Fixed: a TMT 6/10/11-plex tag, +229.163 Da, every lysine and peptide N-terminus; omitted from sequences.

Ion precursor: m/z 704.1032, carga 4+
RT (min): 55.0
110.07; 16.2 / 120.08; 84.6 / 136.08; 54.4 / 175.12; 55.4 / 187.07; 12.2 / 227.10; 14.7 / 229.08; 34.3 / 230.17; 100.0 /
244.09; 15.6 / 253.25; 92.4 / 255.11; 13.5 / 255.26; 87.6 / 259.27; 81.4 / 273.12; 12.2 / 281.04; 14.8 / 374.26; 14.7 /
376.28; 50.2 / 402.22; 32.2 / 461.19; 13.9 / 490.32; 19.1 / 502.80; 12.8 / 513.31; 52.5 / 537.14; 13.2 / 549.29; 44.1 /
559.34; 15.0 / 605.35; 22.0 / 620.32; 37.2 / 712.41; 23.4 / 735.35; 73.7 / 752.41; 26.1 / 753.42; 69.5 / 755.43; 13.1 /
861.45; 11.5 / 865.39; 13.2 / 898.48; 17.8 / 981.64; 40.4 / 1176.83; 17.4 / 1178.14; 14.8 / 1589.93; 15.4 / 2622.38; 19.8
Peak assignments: 120.08 (Imm-F), 175.12 (y1), 230.17 (intact tag), 402.22 (b2), 502.80 (y6^2+), 549.29 (b3), 559.34 (y7^2+), 620.32 (b4), 735.35 (b5)
Sequences that fit:
  GDFADENNATTESDIEETLKR [0.90]
Monoisotopic mass: 2812.3769 Da
Mass error: +2.4 ppm
Matched intensity: 33%
Bond coverage: 7 of 20
Precursor neutral mass: 2812.384 Da
Order taken from the database: G1-D2, E6-D14, E16-K20

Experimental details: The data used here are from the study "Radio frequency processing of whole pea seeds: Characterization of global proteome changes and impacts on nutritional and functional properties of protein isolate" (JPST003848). Sample source (organism): Lathyrus oleraceus subsp. oleraceus. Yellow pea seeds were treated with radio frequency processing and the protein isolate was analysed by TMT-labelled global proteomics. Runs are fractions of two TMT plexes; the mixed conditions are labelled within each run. Conditions of this sample: material: seed protein isolate. The sample was digested using trypsin. Instrument of acquisition: Q Exactive.